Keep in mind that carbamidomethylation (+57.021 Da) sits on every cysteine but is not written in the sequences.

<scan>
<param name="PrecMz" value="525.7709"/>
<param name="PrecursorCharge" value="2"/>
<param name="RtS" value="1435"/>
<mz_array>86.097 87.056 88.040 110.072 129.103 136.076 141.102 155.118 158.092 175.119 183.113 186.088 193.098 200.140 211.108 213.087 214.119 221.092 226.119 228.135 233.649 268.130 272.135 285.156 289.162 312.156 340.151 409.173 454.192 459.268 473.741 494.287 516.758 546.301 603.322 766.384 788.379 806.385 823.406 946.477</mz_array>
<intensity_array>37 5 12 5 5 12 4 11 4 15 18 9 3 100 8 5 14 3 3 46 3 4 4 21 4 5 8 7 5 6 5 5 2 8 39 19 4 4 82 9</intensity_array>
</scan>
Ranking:
1. NLGYGSAVNR, very high
Mods: none
Chemical formula: C44H71N15O15
Explained intensity: 78%
Bond coverage: 7 of 9
From protein: dTDP-Rha:a-D-GlcNAc-diphosphoryl polyprenol, a-3-L-rhamnosyl transferase (FRAAL1254, Q0RRA5)
Taxon: Frankia alni
Stretches of unproven order: N1-L2, A7-V8
Fragment annotation: 86.10 = imm L/I | 87.06 = a_1 | 136.08 = imm Y | 158.09 = y_1-NH3 | 175.12 = y_1 | 193.10 = int. GY-CO | 200.14 = a_2 | 211.11 = b_2-NH3 | 214.12 = int. VN | 221.09 = int. GY | 228.14 = b_2 | 268.13 = b_3-NH3 | 272.14 = y_2-NH3 | 285.16 = b_3 | 289.16 = y_2 | 459.27 = y_4 | 546.30 = y_5 | 603.32 = y_6 | 766.38 = y_7 | 806.39 = y_8-NH3 | 823.41 = y_8

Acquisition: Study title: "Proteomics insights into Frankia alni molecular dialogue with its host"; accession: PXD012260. Organism(s): Frankia alni ACN14a. The sample: strain: ACN14a. Digested with trypsin. The instrument was Q Exactive.